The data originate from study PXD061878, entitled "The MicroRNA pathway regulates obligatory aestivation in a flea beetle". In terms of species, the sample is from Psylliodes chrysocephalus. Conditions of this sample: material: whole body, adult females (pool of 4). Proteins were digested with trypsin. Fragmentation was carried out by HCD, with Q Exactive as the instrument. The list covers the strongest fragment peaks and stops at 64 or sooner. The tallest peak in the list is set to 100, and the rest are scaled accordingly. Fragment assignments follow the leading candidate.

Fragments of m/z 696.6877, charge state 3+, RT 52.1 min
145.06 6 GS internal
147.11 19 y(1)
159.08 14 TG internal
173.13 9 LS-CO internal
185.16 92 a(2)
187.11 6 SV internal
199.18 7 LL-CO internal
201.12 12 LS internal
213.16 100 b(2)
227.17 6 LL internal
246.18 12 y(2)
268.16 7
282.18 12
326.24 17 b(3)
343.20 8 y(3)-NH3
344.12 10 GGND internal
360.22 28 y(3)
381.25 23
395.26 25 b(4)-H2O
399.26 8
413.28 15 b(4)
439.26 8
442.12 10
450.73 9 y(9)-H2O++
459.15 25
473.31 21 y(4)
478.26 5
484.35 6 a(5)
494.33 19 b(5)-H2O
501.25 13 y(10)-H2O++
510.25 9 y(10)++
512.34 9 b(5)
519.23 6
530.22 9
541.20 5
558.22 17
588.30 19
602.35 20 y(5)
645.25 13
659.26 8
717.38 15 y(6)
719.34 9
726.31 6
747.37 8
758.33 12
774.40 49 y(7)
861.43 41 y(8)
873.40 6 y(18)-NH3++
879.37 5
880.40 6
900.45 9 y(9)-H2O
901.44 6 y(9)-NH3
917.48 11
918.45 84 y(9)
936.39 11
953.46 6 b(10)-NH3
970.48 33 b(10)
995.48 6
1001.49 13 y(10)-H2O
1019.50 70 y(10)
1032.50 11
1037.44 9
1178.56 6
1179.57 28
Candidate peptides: {"VLLSVGGNDDVTGSGDELNVK": "firm, 99%"}
PTMs: none
Elemental formula: C87H146N24O35
Calculated monoisotopic mass: 2087.0382 Da
Mass error: +1.4 ppm
Explained intensity: 73%
Taxon: Psylliodes chrysocephalus
Stretches of unproven order: V1-L2, G6-D10